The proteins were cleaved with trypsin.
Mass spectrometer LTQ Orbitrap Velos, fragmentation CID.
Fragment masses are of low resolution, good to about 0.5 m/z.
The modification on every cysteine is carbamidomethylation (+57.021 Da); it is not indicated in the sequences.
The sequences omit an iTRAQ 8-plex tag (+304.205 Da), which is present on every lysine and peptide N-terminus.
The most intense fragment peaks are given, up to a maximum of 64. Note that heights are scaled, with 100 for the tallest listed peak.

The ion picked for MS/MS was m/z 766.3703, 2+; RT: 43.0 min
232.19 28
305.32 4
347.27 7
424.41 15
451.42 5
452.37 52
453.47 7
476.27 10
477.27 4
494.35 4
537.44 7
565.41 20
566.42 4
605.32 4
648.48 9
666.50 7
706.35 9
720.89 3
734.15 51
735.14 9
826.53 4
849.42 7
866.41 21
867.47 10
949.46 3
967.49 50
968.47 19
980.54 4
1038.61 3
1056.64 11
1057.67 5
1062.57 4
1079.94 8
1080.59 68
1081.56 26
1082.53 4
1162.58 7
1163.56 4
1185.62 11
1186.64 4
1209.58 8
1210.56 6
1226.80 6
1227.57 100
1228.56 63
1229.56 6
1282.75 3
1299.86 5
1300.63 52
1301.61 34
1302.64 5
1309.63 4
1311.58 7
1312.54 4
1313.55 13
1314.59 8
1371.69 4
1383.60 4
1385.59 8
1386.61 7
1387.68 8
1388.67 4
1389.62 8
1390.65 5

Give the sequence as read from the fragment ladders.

The precursor has m/z 766.3703 and charge 2+, which gives a neutral mass of 1530.726 Da.

From the C-terminus, the y series, with water plus one proton (19.018) as its origin:
y2 232.19: +213.17 = a mass that would fit G + R, or N + V
y3 347.27: +115.08 = D
y4 476.27: +129.00 = E
y5 605.32: +129.05 = E
y6 706.35: +101.03 = T
y7 866.41: +160.06 = C(+57.02)
y8 967.49: +101.08 = T
y9 1080.59: +113.10 = L/I
Intact peptide (MH+) less the final y ion: 451.14 = F with the terminal +304.21

b series | from N-terminus | start H+ (1.007):
b1 452.37: +451.36 = F with the terminal +304.21
b2 565.41: +113.04 = L/I
b3 666.50: +101.09 = T
b4 826.53: +160.03 = C(+57.02)
b6 1056.64: +230.11 = a mass that would fit D + D, or E + T, or M + V
b7 1185.62: +128.98 = E
b8 1300.63: +115.01 = D
MH+ minus water minus the last b ion: 213.09 = a mass that would fit G + R, or N + V

Combined: FLTCTEED<gap 213.17>. These steps give only the mass of each gap. L is written for L/I.

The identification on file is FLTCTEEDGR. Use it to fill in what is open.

The gap of 213.17 is GR, calculated 213.123.
Calculated mass 1530.729 Da; observed 1530.726 Da.

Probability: 0.99
Annotation:
232.19,y2
347.27,y3
424.41,a1
452.37,b1
453.47,b1+i
476.27,y4
477.27,y4+i
537.44,a2
565.41,b2
566.42,b2+i
605.32,y5
648.48,b3-H2O
666.50,b3
706.35,y6
826.53,b4
849.42,y7-NH3
866.41,y7
867.47,y7+i
949.46,y8-H2O
967.49,y8
968.47,y8+i
1038.61,b6-H2O
1056.64,b6
1057.67,b6+i
1062.57,y9-H2O
1080.59,y9
1081.56,y9+i
1185.62,b7
1186.64,b7+i
1282.75,b8-H2O
1300.63,b8
1301.61,b8+i